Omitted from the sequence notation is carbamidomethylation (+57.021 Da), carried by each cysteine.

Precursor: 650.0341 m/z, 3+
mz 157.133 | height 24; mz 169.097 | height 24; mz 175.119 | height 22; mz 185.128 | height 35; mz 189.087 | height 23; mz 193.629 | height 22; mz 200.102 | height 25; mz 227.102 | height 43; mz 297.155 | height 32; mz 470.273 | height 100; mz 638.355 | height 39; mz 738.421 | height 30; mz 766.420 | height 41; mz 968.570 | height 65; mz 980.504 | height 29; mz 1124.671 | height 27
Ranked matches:
1. RLAEPAQVDPELLQQLK (90%)
Calculated monoisotopic mass: 1947.0789 Da | Precursor error: +0.8 ppm | Cleavages seen: 4 of 16 | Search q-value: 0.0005
Fragment assignments:
* 968.570 = y8
* 470.273 = b4
* 638.355 = b6
* 766.420 = b7
* 980.504 = b9
* 738.421 = a7
* 157.133 = internal-LA-CO
* 169.097 = internal-PA
* 185.128 = internal-LA
* 200.102 = internal-AQ
* 227.102 = internal-EP
* 297.155 = internal-PAQ

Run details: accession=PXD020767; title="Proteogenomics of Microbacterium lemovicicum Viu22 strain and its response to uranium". Sample source (organism): Microbacterium sp. LEw-1055. Shotgun proteomics of the bacterium Microbacterium lemovicicum Viu22 exposed to 10 µM uranyl nitrate versus an untreated control, sampled at 30 min, 4 h and 24 h. Proteins were identified against a database derived from the strain's complete genome. Recorded for this sample: strain: Viu22. Digestion was done with trypsin. Spectrometer: Q Exactive HF.